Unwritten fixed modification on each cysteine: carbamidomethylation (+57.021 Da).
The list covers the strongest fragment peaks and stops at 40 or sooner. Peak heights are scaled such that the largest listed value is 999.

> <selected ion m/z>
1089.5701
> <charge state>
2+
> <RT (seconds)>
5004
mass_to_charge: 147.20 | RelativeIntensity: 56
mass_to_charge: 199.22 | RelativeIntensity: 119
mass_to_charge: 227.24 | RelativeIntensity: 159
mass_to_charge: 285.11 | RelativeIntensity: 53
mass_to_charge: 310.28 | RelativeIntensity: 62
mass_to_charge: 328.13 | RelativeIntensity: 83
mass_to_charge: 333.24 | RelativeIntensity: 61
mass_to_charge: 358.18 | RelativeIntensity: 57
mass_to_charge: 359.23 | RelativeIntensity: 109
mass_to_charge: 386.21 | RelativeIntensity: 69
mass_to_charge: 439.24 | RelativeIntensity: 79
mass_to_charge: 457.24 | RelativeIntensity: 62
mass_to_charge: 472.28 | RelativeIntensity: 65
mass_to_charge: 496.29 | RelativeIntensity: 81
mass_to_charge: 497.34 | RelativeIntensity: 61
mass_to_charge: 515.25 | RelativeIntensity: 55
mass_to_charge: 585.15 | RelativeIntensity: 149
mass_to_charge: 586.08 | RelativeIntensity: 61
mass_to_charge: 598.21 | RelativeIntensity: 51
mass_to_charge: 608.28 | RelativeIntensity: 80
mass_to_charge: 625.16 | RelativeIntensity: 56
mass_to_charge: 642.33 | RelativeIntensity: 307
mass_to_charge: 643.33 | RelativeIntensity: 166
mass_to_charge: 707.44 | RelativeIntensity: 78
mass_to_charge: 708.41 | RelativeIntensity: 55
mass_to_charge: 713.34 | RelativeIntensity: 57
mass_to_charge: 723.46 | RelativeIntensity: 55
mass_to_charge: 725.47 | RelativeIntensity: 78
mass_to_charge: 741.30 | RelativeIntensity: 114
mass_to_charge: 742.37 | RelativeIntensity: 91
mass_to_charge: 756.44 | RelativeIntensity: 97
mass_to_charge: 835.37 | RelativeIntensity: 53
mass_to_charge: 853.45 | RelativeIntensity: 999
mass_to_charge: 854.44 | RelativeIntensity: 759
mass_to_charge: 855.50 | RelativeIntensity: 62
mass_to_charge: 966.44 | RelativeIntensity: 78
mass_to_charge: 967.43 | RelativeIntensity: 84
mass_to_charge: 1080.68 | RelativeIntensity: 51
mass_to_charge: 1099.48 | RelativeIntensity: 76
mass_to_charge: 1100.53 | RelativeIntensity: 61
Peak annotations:
147.20,y1 +K
333.24,y3 +SV
496.29,y4 +Y
756.44,y6 +PY
853.45,y7 +P
966.44,y8 +I
227.24,b2 +[Delta:H(2)C(2)]-SL
328.13,b3 +T
457.24,b4 +E
585.15,b5 +Q
642.33,b6 +G
741.30,b7 +V
1099.48,b10 +TQE
835.37,y7-H2O
967.43,y17-H2O^2+
310.28,b3-H2O
439.24,b4-H2O
625.16,b6-NH3
723.46,b7-H2O
199.22,a2
713.34,a7
1080.68,precursor-H2O^2+
586.08,b5 iso1
643.33,b6 iso1
1100.53,b10 iso1
Candidate sequences:
  [Delta:H(2)C(2)]-SLTEQGVTQEIIPPYYSVK (0.85)
Modifications: an acetaldehyde adduct on the N-terminus | Calculated mass: 2177.1256 Da | Cleavages seen: 13 of 18 | Order not shown by the fragments: S1-L2, T8-E10, P14-Y15, S17-V18

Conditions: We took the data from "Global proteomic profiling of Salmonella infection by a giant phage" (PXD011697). The sample: organism: Salmonella enterica serovar Typhimurium; material: cells; medium: M9CA medium with glucose. Proteolysis was carried out with trypsin. Data were collected on Orbitrap Fusion Lumos. Expect fragment mass errors of up to 0.5 m/z.